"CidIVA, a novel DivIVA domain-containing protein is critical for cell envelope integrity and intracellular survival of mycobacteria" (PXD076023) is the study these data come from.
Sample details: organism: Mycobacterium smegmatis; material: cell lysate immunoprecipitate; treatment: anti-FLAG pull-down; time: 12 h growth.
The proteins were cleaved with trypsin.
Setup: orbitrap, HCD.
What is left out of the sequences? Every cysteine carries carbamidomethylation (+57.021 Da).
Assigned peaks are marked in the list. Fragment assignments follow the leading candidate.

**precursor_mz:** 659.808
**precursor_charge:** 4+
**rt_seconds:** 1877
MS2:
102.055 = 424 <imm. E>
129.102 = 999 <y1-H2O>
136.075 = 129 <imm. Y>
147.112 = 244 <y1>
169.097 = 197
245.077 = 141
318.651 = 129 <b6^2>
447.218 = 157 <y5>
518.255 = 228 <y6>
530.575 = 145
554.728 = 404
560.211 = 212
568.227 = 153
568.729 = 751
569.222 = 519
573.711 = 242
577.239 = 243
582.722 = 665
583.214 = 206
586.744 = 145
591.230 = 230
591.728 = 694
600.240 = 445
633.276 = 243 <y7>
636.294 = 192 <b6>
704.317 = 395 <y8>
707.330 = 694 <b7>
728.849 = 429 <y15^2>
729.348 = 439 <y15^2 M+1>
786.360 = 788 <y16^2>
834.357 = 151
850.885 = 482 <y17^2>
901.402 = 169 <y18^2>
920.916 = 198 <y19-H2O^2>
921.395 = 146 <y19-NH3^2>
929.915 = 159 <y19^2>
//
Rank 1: KYSEGAAAGTEDAERAPVEADAGGGQ(+0.98)K (confidence 85%)
Mods: deamidation on Q26
Monoisotopic mass: 2635.1998 Da
Matched intensity: 55%
Bond coverage: 12 of 26
Order taken from the database: K1-A6, A13-E19, G23-Q26